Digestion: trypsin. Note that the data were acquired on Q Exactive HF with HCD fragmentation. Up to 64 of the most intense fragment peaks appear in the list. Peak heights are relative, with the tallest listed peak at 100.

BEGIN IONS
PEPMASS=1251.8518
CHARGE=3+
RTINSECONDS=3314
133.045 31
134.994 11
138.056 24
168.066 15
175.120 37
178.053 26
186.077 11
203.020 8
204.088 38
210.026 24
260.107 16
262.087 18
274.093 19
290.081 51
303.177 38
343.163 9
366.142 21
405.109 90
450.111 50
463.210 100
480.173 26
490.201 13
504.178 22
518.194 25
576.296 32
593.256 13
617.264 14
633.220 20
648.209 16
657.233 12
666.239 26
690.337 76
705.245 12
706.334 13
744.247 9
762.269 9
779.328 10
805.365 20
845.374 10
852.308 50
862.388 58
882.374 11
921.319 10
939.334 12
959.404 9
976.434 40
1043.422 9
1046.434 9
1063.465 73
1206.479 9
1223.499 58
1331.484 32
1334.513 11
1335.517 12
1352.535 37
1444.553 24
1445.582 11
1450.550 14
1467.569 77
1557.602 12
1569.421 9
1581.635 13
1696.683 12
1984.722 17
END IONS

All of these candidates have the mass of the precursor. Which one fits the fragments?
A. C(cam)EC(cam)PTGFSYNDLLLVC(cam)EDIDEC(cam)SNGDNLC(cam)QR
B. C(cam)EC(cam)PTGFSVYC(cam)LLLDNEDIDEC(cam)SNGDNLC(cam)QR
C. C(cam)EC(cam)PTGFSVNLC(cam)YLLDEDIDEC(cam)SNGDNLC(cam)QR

A fits best. b and y ion matches: 21 for A, 18 for B and 18 for C.

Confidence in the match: 0.99
Identified fragments:
463.210 → y3
405.109 → int C(cam)ED
1467.569 → y12
690.337 → y5
1063.465 → y9
1223.499 → y10
862.388 → y7
290.081 → b2
852.308 → b7
450.111 → b3
976.434 → y8
303.177 → y2
175.120 → y1
1352.535 → y11
576.296 → y4
1331.484 → b11
133.045 → a1
480.173 → int SYND
518.194 → int C(cam)EDI
1444.553 → b12
504.178 → int VC(cam)ED
805.365 → y6
262.087 → a2
1984.722 → y16
260.107 → int VC(cam)
648.209 → b5
1450.550 → y12-17
939.334 → b8
705.245 → b6
1335.517 → y11-17
1334.513 → y11-18
845.374 → y7-17
921.319 → b8-18
959.404 → y8-17
1206.479 → y10-17
343.163 → int NDL
1046.434 → y9-17